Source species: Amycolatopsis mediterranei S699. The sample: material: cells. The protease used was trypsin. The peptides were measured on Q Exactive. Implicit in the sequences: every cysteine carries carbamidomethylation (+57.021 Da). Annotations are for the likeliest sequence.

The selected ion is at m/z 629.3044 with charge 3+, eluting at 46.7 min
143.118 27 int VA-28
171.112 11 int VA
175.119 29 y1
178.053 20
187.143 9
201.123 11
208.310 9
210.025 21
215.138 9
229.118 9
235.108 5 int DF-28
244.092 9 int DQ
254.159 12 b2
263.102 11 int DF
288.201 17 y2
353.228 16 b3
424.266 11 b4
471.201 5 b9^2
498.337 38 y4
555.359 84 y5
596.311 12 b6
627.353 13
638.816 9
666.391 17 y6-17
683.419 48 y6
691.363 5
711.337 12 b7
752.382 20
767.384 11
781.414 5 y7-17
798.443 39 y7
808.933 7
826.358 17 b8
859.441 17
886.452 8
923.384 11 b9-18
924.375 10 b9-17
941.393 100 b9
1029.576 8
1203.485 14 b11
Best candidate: RPVAGDDDDFDQGPILR 99%
PTMs: none | Calculated monoisotopic mass: 1884.8966 Da | Cleavages seen: 13 of 16 | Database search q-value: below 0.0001 | Source protein: YbaB/EbfC DNA-binding family protein (RAM_21080, A0A9R0NXX2) | Residues: 146-162 | Taxon: Amycolatopsis mediterranei | Order not shown by the fragments: R1-P2, G5-D6, P14-I15